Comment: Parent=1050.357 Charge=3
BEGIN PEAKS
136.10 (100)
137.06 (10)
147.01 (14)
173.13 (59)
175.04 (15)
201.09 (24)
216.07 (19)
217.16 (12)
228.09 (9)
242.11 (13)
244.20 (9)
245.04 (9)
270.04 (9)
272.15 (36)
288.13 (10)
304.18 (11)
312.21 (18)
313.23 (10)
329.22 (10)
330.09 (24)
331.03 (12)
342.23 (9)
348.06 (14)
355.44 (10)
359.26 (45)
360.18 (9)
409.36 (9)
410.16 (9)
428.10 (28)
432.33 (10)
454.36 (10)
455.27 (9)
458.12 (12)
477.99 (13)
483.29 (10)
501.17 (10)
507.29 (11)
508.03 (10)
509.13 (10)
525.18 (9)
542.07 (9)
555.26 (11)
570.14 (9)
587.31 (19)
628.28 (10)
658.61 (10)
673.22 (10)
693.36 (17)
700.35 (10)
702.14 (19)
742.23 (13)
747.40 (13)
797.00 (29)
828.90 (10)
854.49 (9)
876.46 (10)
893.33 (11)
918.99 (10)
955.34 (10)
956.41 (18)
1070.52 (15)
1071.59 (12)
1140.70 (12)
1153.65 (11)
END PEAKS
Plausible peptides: unidentified
Precursor neutral mass: 3148.049 Da

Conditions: The origin of the sample is Mus musculus. The mass spectrometer was Orbitrap Fusion Lumos. Expect fragment mass errors of up to 0.5 m/z.